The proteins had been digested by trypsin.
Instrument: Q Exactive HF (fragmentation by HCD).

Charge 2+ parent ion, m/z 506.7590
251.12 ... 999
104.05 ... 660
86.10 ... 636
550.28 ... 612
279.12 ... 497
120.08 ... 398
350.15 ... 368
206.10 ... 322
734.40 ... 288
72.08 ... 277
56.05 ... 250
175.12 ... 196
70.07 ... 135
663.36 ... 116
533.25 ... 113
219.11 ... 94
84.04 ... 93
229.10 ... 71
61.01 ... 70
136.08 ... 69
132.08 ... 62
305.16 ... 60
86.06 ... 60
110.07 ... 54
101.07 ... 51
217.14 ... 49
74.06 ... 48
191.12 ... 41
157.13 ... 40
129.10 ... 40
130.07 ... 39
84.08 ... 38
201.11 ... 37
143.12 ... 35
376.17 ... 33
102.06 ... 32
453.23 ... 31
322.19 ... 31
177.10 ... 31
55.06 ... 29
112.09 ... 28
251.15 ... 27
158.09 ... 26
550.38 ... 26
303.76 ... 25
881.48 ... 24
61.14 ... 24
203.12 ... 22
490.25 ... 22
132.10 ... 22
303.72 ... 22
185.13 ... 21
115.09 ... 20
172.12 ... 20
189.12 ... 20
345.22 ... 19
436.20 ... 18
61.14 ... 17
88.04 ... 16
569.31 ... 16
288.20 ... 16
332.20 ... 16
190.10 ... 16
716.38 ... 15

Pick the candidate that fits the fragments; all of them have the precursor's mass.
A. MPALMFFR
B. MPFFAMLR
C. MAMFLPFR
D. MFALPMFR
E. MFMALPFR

D; MFALPMFR. b and y ion matches: 4 for A, 5 for B, 3 for C, 9 for D and 5 for E.

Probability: 99%
What each peak is:
175.12 y1
322.19 y2
453.23 y3
550.28 y4
663.36 y5
734.40 y6
881.48 y7
279.12 b2
350.15 b3
158.09 y1-NH3
305.16 y2-NH3
436.20 y3-NH3
533.25 y4-NH3
251.12 a2
157.13 internal-AL-CO
185.13 internal-AL
191.12 internal-FA-CO
201.11 internal-PM-CO
219.11 internal-FA
229.10 internal-PM
376.17 internal-PMF
70.07 immonium P
86.10 immonium L/I
104.05 immonium M
112.09 immonium R-NH3
120.08 immonium F